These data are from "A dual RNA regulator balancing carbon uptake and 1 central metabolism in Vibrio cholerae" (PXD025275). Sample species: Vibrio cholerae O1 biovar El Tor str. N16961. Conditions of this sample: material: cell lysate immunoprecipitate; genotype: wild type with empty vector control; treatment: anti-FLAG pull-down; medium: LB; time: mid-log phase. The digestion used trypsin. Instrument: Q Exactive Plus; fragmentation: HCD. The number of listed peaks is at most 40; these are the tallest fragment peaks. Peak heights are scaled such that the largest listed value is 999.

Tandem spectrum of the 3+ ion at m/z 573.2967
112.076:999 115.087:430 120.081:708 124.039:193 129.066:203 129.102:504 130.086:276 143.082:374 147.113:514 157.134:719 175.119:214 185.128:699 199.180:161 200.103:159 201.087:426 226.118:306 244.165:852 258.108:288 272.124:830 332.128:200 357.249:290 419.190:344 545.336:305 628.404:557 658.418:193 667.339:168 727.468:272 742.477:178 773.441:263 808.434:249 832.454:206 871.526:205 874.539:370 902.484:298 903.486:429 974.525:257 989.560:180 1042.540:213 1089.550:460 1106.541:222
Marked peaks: y1+ 147.113, y8+ 832.454, y9+ 903.486, y10+ 974.525, y11+ 1089.550, y13++ 667.339, b2+ 185.128, y1-H2O+ 129.102, y1-NH3+ 130.086, a2+ 157.134, int. DAA 258.108, int. AAE 272.124, int. AEM 332.128
First choice: LAAEMLDAAENKGSAVK
Certainty: good
Other contenders: none
Molecular formula: C72H124N20O26S
Calculated mass: 1716.8716 Da
Error: -2.0 ppm
Explained intensity: 38%
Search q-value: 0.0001
Protein: Small ribosomal subunit protein uS7 (rpsG, Q9KUZ8)
Observed mass: 1716.868 Da
Order taken from the database: L1-A2, A3-E4, M5-L6, E10-V16